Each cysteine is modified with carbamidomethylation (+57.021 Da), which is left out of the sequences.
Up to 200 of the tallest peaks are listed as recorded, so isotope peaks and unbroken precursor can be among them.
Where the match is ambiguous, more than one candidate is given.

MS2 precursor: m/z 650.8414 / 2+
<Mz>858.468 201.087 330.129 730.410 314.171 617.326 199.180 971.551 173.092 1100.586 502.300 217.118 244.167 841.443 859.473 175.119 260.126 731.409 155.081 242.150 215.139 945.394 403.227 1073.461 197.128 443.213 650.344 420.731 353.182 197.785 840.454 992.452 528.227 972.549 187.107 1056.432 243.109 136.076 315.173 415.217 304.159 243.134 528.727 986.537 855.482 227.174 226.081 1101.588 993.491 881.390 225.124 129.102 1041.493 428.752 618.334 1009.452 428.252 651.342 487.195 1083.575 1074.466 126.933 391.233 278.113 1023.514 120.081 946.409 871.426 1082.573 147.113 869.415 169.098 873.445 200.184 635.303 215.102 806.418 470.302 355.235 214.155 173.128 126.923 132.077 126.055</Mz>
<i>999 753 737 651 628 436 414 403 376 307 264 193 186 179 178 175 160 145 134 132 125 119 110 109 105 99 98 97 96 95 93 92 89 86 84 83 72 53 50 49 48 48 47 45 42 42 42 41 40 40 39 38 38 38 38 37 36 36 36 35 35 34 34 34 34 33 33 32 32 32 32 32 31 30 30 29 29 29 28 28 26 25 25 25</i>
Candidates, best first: {"AEEIQIDVVER": "99%"}
Modified residues: none; Chemical formula: C55H93N15O21; Monoisotopic mass: 1299.6670 Da; Backbone bonds with an ion: 9 of 10; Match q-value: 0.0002; Stretches of unproven order: A1-E2
What each peak is: 173.092 [a_2], 175.119 [y_1], 187.107 [int DV-CO], 201.087 [b_2], 214.155 [int IQ-CO], 215.102 [int DV], 215.139 [int EI-CO], 225.124 [int EI-H2O], 242.150 [int IQ], 243.134 [int EI], 304.159 [y_2], 314.171 [int DVV], 315.173 [int DVV M+1], 330.129 [b_3], 403.227 [y_3], 415.217 [a_4], 420.731 [y_7-H2O++], 443.213 [b_4], 502.300 [y_4], 617.326 [y_5], 618.334 [y_5 M+1], 730.410 [y_6], 731.409 [y_6 M+1], 840.454 [y_7-H2O], 841.443 [y_7-NH3], 858.468 [y_7], 859.473 [y_7 M+1], 971.551 [y_8], 972.549 [y_8 M+1], 1083.575 [y_9-NH3], 1100.586 [y_9], 1101.588 [y_9 M+1]
Probable second peptide in the scan: LIQYM(+15.99)DEFPK (2+), giving 147.113 [y_1], 227.174 [b_2], 244.167 [y_2], 355.235 [b_3], 391.233 [y_3], 635.303 [y_5], 1073.461 [y_8]

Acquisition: Digestion enzyme: trypsin. Acquired with HCD fragmentation.